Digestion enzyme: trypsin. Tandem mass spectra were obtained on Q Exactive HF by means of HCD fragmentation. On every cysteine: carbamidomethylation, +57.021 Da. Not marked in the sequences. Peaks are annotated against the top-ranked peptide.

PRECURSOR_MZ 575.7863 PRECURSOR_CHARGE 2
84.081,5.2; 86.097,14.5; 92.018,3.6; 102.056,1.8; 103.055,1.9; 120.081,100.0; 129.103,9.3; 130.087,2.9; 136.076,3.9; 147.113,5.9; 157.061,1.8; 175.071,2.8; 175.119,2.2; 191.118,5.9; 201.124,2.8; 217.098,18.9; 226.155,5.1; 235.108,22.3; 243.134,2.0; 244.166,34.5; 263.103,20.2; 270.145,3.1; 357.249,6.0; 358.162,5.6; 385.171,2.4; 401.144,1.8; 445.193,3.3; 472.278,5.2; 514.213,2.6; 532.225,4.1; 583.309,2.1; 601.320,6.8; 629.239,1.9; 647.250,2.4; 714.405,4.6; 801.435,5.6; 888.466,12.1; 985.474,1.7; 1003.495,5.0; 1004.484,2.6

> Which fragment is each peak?
84.081 (imm. K-NH3), 86.097 (imm. L/I), 102.056 (imm. E), 120.081 (imm. F), 129.103 (y1-H2O), 130.087 (y1-NH3), 147.113 (y1), 157.061 (int. SS-H2O), 175.071 (int. SS), 201.124 (int. SL), 226.155 (y2-H2O), 235.108 (a2), 243.134 (int. LE), 244.166 (y2), 263.103 (b2), 357.249 (y3), 358.162 (int. LED), 445.193 (int. SLED), 472.278 (y4), 583.309 (y5-H2O), 601.320 (y5), 714.405 (y6), 801.435 (y7), 888.466 (y8), 1003.495 (y9)

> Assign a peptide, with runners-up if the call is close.
FDSSLEDLPK
Assignment confidence: confident

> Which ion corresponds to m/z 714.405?
The annotation at m/z 714.405 is y6, which stands for the last 6 residues (LEDLPK), charge 1+.

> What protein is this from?
PDZ and LIM domain 5 (PDLIM5, A0A8D1KNL1), residues 210 to 219.

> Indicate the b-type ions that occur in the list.
b2.

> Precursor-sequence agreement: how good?
Since the calculated m/z is 575.7850, the error works out to +2.3 ppm.